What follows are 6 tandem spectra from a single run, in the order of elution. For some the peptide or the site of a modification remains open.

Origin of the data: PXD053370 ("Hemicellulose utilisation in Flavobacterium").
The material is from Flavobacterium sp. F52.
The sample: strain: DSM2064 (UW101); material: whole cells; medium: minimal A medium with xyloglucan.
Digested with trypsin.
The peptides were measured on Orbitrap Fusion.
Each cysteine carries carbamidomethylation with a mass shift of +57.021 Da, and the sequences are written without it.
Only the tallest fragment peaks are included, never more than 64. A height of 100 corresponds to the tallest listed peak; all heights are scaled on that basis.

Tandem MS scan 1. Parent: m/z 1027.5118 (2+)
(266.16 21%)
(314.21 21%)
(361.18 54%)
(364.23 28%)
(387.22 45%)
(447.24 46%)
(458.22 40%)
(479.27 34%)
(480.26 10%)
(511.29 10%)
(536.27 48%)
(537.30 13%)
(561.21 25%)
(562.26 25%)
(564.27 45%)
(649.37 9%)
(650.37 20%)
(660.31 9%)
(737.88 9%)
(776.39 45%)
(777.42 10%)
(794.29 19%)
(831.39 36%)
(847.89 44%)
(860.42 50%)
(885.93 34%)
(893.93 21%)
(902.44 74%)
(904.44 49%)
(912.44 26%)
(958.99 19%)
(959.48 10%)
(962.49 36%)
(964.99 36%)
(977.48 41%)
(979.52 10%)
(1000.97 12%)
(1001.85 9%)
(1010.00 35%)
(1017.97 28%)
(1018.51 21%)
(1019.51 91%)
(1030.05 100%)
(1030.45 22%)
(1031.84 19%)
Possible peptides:
1. HLLN(deam)GIEQADSVTIDYHK (high)
Intensity explained: 31%
Residues the ladder does not order: G5-I6, E7-D10, S11-V12, T13-I14, H17-K18
Peak identities:
(266.16 21%) = unknown
(314.21 21%) = int. VTI
(361.18 54%) = unknown
(364.23 28%) = b3
(387.22 45%) = unknown
(447.24 46%) = y3
(458.22 40%) = unknown
(479.27 34%) = b4
(480.26 10%) = unknown
(511.29 10%) = unknown
(536.27 48%) = unknown
(537.30 13%) = unknown
(561.21 25%) = unknown
(562.26 25%) = y4
(564.27 45%) = unknown
(649.37 9%) = b6
(650.37 20%) = unknown
(660.31 9%) = unknown
(737.88 9%) = b14-H2O²⁺
(776.39 45%) = y6
(777.42 10%) = unknown
(794.29 19%) = unknown
(831.39 36%) = unknown
(847.89 44%) = unknown
(860.42 50%) = unknown
(885.93 34%) = b16²⁺
(893.93 21%) = y16-NH3²⁺
(902.44 74%) = y16²⁺
(904.44 49%) = unknown
(912.44 26%) = unknown
(958.99 19%) = y17²⁺
(959.48 10%) = b9-H2O
(962.49 36%) = y8
(964.99 36%) = unknown
(977.48 41%) = unknown
(979.52 10%) = unknown
(1000.97 12%) = unknown
(1001.85 9%) = unknown
(1010.00 35%) = unknown
(1017.97 28%) = unknown
(1018.51 21%) = prec-H2O²⁺
(1019.51 91%) = unknown
(1030.05 100%) = unknown
(1030.45 22%) = unknown
(1031.84 19%) = unknown

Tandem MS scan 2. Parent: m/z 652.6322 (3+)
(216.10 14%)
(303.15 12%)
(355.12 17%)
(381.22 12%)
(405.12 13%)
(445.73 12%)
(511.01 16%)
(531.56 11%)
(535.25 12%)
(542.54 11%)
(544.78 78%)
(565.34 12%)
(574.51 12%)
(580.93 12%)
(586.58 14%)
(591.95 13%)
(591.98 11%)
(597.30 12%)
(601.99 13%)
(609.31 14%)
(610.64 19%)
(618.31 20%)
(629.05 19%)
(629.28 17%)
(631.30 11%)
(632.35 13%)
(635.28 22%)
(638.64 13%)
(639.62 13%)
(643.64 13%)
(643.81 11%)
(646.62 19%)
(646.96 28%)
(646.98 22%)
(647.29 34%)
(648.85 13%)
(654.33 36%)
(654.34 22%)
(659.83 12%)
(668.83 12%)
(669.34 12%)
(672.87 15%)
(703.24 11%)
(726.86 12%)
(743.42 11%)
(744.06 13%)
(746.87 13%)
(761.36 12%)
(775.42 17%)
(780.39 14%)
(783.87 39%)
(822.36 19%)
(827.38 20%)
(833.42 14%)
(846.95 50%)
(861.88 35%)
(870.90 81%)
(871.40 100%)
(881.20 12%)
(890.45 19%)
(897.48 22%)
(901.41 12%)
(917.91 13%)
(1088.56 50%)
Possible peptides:
1. SQSSN(deam)DTFPTGMHIAAYK (high)
Intensity explained: 47%
Residues the ladder does not order: S1-Q2, N5-D6, P9-T10, M12-H13, I14-A15, A16-K18
Peak identities:
(216.10 14%) = b2
(303.15 12%) = unknown
(355.12 17%) = unknown
(381.22 12%) = y3
(405.12 13%) = unknown
(445.73 12%) = y8²⁺
(511.01 16%) = unknown
(531.56 11%) = unknown
(535.25 12%) = unknown
(542.54 11%) = unknown
(544.78 78%) = y10²⁺
(565.34 12%) = y5
(574.51 12%) = unknown
(580.93 12%) = y16³⁺
(586.58 14%) = unknown
(591.95 13%) = unknown
(591.98 11%) = unknown
(597.30 12%) = unknown
(601.99 13%) = unknown
(609.31 14%) = y11-H2O²⁺
(610.64 19%) = unknown
(618.31 20%) = y11²⁺
(629.05 19%) = unknown
(629.28 17%) = unknown
(631.30 11%) = unknown
(632.35 13%) = unknown
(635.28 22%) = unknown
(638.64 13%) = unknown
(639.62 13%) = unknown
(643.64 13%) = unknown
(643.81 11%) = unknown
(646.62 19%) = prec-H2O³⁺
(646.96 28%) = prec-NH3³⁺
(646.98 22%) = unknown
(647.29 34%) = unknown
(648.85 13%) = unknown
(654.33 36%) = unknown
(654.34 22%) = unknown
(659.83 12%) = y12-H2O²⁺
(668.83 12%) = y12²⁺
(669.34 12%) = unknown
(672.87 15%) = unknown
(703.24 11%) = b7-H2O
(726.86 12%) = unknown
(743.42 11%) = unknown
(744.06 13%) = unknown
(746.87 13%) = unknown
(761.36 12%) = unknown
(775.42 17%) = unknown
(780.39 14%) = unknown
(783.87 39%) = y14²⁺
(822.36 19%) = unknown
(827.38 20%) = y15²⁺
(833.42 14%) = y7
(846.95 50%) = unknown
(861.88 35%) = y16-H2O²⁺
(870.90 81%) = y16²⁺
(871.40 100%) = y16²⁺+i
(881.20 12%) = unknown
(890.45 19%) = y8
(897.48 22%) = unknown
(901.41 12%) = unknown
(917.91 13%) = unknown
(1088.56 50%) = y10

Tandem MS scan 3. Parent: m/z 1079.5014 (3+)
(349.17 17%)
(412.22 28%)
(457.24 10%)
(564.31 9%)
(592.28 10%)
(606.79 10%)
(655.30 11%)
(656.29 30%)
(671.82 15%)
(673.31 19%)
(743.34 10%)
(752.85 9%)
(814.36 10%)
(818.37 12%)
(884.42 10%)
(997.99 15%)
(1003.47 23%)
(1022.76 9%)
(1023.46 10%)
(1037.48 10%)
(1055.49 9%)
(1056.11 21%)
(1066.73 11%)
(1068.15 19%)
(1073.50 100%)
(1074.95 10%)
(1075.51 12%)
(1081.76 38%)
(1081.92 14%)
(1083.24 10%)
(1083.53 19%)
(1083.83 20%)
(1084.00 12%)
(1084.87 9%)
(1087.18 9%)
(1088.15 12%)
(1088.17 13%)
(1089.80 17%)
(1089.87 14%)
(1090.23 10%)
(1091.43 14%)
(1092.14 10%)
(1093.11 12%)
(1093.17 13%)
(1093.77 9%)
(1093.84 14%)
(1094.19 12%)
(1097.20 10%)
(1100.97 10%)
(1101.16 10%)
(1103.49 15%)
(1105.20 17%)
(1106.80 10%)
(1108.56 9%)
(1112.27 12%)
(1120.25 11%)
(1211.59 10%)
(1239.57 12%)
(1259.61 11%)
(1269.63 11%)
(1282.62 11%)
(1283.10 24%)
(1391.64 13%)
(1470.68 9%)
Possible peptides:
1. QTAGVDTPYVLEDNVYEMPEGN(deam)HTIISDK (low)
Peak identities:
(349.17 17%) = y3
(412.22 28%) = unknown
(457.24 10%) = b5
(564.31 9%) = unknown
(592.28 10%) = unknown
(606.79 10%) = unknown
(655.30 11%) = b7-H2O
(656.29 30%) = b7-NH3
(671.82 15%) = y12²⁺
(673.31 19%) = b7
(743.34 10%) = unknown
(752.85 9%) = unknown
(814.36 10%) = unknown
(818.37 12%) = unknown
(884.42 10%) = unknown
(997.99 15%) = unknown
(1003.47 23%) = unknown
(1022.76 9%) = unknown
(1023.46 10%) = unknown
(1037.48 10%) = unknown
(1055.49 9%) = unknown
(1056.11 21%) = unknown
(1066.73 11%) = unknown
(1068.15 19%) = unknown
(1073.50 100%) = prec-H2O³⁺
(1074.95 10%) = unknown
(1075.51 12%) = unknown
(1081.76 38%) = unknown
(1081.92 14%) = unknown
(1083.24 10%) = unknown
(1083.53 19%) = unknown
(1083.83 20%) = unknown
(1084.00 12%) = unknown
(1084.87 9%) = unknown
(1087.18 9%) = unknown
(1088.15 12%) = unknown
(1088.17 13%) = unknown
(1089.80 17%) = unknown
(1089.87 14%) = unknown
(1090.23 10%) = unknown
(1091.43 14%) = unknown
(1092.14 10%) = unknown
(1093.11 12%) = unknown
(1093.17 13%) = unknown
(1093.77 9%) = unknown
(1093.84 14%) = unknown
(1094.19 12%) = unknown
(1097.20 10%) = unknown
(1100.97 10%) = unknown
(1101.16 10%) = unknown
(1103.49 15%) = unknown
(1105.20 17%) = unknown
(1106.80 10%) = unknown
(1108.56 9%) = unknown
(1112.27 12%) = unknown
(1120.25 11%) = unknown
(1211.59 10%) = y11
(1239.57 12%) = unknown
(1259.61 11%) = unknown
(1269.63 11%) = unknown
(1282.62 11%) = y22²⁺
(1283.10 24%) = unknown
(1391.64 13%) = unknown
(1470.68 9%) = unknown

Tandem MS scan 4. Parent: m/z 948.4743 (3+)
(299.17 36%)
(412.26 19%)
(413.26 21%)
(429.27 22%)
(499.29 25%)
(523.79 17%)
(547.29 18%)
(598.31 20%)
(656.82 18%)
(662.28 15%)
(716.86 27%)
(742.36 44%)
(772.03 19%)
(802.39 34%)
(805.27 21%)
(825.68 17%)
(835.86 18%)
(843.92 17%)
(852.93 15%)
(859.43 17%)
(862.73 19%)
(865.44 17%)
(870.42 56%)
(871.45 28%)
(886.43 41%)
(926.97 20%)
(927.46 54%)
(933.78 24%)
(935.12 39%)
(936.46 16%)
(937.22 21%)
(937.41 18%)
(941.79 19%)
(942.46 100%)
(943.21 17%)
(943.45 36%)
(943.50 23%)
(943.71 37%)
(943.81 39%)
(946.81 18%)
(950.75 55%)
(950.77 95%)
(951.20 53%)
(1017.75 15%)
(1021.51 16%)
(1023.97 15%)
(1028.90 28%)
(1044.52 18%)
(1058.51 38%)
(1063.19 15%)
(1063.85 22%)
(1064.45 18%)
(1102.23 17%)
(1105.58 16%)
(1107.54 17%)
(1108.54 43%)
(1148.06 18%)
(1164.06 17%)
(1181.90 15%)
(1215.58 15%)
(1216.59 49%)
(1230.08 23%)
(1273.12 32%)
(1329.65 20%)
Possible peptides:
1. IANLSEVDYVVTEVDPSDEKLQSYK with an M+2 precursor (low)
Peak identities:
(299.17 36%) = b3
(412.26 19%) = b4
(413.26 21%) = unknown
(429.27 22%) = unknown
(499.29 25%) = b5
(523.79 17%) = unknown
(547.29 18%) = unknown
(598.31 20%) = unknown
(656.82 18%) = unknown
(662.28 15%) = unknown
(716.86 27%) = unknown
(742.36 44%) = unknown
(772.03 19%) = unknown
(802.39 34%) = unknown
(805.27 21%) = unknown
(825.68 17%) = unknown
(835.86 18%) = unknown
(843.92 17%) = unknown
(852.93 15%) = unknown
(859.43 17%) = unknown
(862.73 19%) = unknown
(865.44 17%) = unknown
(870.42 56%) = unknown
(871.45 28%) = unknown
(886.43 41%) = unknown
(926.97 20%) = unknown
(927.46 54%) = unknown
(933.78 24%) = unknown
(935.12 39%) = unknown
(936.46 16%) = unknown
(937.22 21%) = unknown
(937.41 18%) = unknown
(941.79 19%) = prec-H2O³⁺
(942.46 100%) = unknown
(943.21 17%) = unknown
(943.45 36%) = unknown
(943.50 23%) = unknown
(943.71 37%) = unknown
(943.81 39%) = unknown
(946.81 18%) = unknown
(950.75 55%) = unknown
(950.77 95%) = unknown
(951.20 53%) = unknown
(1017.75 15%) = unknown
(1021.51 16%) = unknown
(1023.97 15%) = unknown
(1028.90 28%) = unknown
(1044.52 18%) = unknown
(1058.51 38%) = unknown
(1063.19 15%) = unknown
(1063.85 22%) = unknown
(1064.45 18%) = unknown
(1102.23 17%) = unknown
(1105.58 16%) = unknown
(1107.54 17%) = y19²⁺
(1108.54 43%) = unknown
(1148.06 18%) = unknown
(1164.06 17%) = unknown
(1181.90 15%) = unknown
(1215.58 15%) = y21²⁺
(1216.59 49%) = unknown
(1230.08 23%) = unknown
(1273.12 32%) = unknown
(1329.65 20%) = unknown

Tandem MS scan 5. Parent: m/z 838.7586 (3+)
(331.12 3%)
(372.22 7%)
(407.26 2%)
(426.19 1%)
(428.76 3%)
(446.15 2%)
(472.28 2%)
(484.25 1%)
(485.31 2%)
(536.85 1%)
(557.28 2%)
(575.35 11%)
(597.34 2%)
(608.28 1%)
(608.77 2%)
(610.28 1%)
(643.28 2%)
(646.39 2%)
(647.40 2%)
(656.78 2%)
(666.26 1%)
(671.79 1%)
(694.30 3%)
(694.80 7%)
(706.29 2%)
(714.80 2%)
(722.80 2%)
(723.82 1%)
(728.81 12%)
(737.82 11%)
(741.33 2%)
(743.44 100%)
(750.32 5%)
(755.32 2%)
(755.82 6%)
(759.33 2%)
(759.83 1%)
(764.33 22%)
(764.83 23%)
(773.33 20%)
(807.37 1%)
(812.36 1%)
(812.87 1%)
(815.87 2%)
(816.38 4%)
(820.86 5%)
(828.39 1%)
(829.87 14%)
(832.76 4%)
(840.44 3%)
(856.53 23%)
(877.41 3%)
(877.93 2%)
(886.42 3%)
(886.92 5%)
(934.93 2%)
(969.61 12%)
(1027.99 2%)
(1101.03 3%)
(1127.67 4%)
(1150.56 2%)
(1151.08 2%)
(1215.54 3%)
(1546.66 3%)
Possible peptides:
1. TLVFNHDSWDN(deam)GSAIIPAPAFLK (moderate)
2. TLVFN(deam)HDSWDNGSAIIPAPAFLK (very low)
The site of the modification is ambiguous.
Peak identities (top candidate):
(331.12 3%) = int. N(deam)GSA
(372.22 7%) = y7²⁺
(407.26 2%) = y3
(426.19 1%) = unknown
(428.76 3%) = y8²⁺
(446.15 2%) = unknown
(472.28 2%) = unknown
(484.25 1%) = int. PAPAF
(485.31 2%) = y9²⁺
(536.85 1%) = unknown
(557.28 2%) = unknown
(575.35 11%) = y5
(597.34 2%) = int. PAPAFL
(608.28 1%) = b10²⁺
(608.77 2%) = unknown
(610.28 1%) = unknown
(643.28 2%) = unknown
(646.39 2%) = y6
(647.40 2%) = unknown
(656.78 2%) = b11-H2O²⁺
(666.26 1%) = unknown
(671.79 1%) = unknown
(694.30 3%) = b12²⁺
(694.80 7%) = unknown
(706.29 2%) = unknown
(714.80 2%) = unknown
(722.80 2%) = unknown
(723.82 1%) = unknown
(728.81 12%) = b13-H2O²⁺
(737.82 11%) = b13²⁺
(741.33 2%) = unknown
(743.44 100%) = y7
(750.32 5%) = unknown
(755.32 2%) = unknown
(755.82 6%) = unknown
(759.33 2%) = unknown
(759.83 1%) = unknown
(764.33 22%) = b14-H2O²⁺
(764.83 23%) = b14-NH3²⁺
(773.33 20%) = b14²⁺
(807.37 1%) = unknown
(812.36 1%) = unknown
(812.87 1%) = unknown
(815.87 2%) = unknown
(816.38 4%) = unknown
(820.86 5%) = b15-H2O²⁺
(828.39 1%) = unknown
(829.87 14%) = b15²⁺
(832.76 4%) = prec-H2O³⁺
(840.44 3%) = unknown
(856.53 23%) = y8
(877.41 3%) = b16-H2O²⁺
(877.93 2%) = unknown
(886.42 3%) = b16²⁺
(886.92 5%) = b16²⁺+i
(934.93 2%) = b17²⁺
(969.61 12%) = y9
(1027.99 2%) = unknown
(1101.03 3%) = y20²⁺
(1127.67 4%) = y11
(1150.56 2%) = y21²⁺
(1151.08 2%) = unknown
(1215.54 3%) = b10
(1546.66 3%) = unknown

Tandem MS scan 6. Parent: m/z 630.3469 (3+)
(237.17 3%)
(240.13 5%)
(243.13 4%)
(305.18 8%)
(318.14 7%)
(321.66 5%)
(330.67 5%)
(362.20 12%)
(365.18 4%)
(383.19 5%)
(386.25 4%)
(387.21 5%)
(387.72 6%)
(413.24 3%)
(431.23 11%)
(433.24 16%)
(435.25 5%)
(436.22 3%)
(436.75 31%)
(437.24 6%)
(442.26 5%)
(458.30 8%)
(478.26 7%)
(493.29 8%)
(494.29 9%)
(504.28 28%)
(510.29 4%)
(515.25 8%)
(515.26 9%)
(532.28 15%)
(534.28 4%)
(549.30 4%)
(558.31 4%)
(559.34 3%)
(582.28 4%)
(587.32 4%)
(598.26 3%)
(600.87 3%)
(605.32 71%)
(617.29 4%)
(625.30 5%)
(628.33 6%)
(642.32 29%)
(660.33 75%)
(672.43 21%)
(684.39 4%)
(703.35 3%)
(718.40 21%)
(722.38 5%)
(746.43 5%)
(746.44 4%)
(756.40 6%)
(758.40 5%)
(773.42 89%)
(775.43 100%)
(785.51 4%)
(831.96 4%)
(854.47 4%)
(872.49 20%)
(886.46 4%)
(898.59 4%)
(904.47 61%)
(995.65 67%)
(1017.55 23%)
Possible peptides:
1. (+26)-QYLTQIVIEGITAAGGTK (high)
Intensity explained: 68%
Residues the ladder does not order: Q1-Y2, G16-K18
Peak identities:
(237.17 3%) = unknown
(240.13 5%) = unknown
(243.13 4%) = int. IE
(305.18 8%) = y3
(318.14 7%) = b2
(321.66 5%) = unknown
(330.67 5%) = unknown
(362.20 12%) = y4
(365.18 4%) = unknown
(383.19 5%) = unknown
(386.25 4%) = unknown
(387.21 5%) = unknown
(387.72 6%) = unknown
(413.24 3%) = int. IEGI
(431.23 11%) = b3
(433.24 16%) = y5
(435.25 5%) = unknown
(436.22 3%) = unknown
(436.75 31%) = unknown
(437.24 6%) = unknown
(442.26 5%) = unknown
(458.30 8%) = unknown
(478.26 7%) = unknown
(493.29 8%) = unknown
(494.29 9%) = unknown
(504.28 28%) = y6
(510.29 4%) = unknown
(515.25 8%) = b4-NH3
(515.26 9%) = unknown
(532.28 15%) = b4
(534.28 4%) = unknown
(549.30 4%) = unknown
(558.31 4%) = unknown
(559.34 3%) = unknown
(582.28 4%) = unknown
(587.32 4%) = y7-H2O
(598.26 3%) = unknown
(600.87 3%) = unknown
(605.32 71%) = y7
(617.29 4%) = unknown
(625.30 5%) = unknown
(628.33 6%) = unknown
(642.32 29%) = b5-H2O
(660.33 75%) = b5
(672.43 21%) = unknown
(684.39 4%) = unknown
(703.35 3%) = unknown
(718.40 21%) = y8
(722.38 5%) = unknown
(746.43 5%) = unknown
(746.44 4%) = unknown
(756.40 6%) = b6-NH3
(758.40 5%) = y9-NH3
(773.42 89%) = b6
(775.43 100%) = y9
(785.51 4%) = unknown
(831.96 4%) = unknown
(854.47 4%) = b7-H2O
(872.49 20%) = b7
(886.46 4%) = y10-H2O
(898.59 4%) = unknown
(904.47 61%) = y10
(995.65 67%) = unknown
(1017.55 23%) = y11